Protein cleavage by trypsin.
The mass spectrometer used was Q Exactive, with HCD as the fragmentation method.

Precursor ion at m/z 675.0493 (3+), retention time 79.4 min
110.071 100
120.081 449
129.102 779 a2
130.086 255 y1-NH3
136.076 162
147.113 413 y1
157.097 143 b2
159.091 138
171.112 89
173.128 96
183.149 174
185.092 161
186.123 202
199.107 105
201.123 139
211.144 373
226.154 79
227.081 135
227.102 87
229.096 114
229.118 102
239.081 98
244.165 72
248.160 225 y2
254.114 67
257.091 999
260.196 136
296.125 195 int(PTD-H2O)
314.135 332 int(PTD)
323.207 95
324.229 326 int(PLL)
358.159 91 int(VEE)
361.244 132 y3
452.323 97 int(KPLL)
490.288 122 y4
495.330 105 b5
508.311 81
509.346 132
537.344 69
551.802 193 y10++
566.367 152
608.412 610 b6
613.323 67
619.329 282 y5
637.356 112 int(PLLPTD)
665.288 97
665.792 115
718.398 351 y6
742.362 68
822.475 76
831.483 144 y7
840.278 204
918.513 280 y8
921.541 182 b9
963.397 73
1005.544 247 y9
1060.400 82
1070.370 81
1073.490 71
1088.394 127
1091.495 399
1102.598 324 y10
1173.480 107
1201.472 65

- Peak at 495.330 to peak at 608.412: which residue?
  The gap equals 113.082 and corresponds to leucine or isoleucine (L/I), which has a residue mass of 113.084.

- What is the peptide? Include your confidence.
  VGKPLLPTDPSSLVEEITK
Confidence: 99%

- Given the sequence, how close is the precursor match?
  The calculated m/z is 675.0489, so the error is +0.6 ppm.